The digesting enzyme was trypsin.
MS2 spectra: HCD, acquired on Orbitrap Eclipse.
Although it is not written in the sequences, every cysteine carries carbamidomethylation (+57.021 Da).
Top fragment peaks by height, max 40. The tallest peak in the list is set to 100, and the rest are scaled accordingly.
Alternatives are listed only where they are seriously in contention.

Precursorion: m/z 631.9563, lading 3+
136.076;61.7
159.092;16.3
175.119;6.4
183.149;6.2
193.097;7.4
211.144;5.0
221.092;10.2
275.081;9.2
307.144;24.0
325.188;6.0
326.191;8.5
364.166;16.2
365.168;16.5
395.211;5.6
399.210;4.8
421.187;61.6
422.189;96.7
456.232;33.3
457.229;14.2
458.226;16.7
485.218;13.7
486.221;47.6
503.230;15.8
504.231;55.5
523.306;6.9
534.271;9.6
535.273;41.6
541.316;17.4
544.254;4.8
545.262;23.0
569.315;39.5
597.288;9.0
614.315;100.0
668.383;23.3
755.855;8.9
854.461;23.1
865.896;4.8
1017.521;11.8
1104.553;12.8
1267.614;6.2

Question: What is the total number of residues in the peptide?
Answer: It has 16 residues.

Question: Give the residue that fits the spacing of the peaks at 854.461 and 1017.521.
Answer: Here the gap is 163.060, a match for tyrosine (Y) with its residue mass of 163.063.

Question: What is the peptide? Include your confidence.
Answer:
1. YGYGGEYSYWVIGSHR - near certain

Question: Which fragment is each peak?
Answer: 136.076 immonium Y | 159.092 immonium W | 175.119 y1 | 193.097 a2 | 221.092 b2 | 399.210 y3 | 456.232 y4 | 569.315 y5 | 668.383 y6 | 755.855 y13 2+ | 854.461 y7 | 865.896 y15 2+ | 1017.521 y8 | 1104.553 y9 | 1267.614 y10

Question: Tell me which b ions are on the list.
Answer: b2.

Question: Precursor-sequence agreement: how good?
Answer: The computed m/z is 631.9567; the error is therefore -0.6 ppm.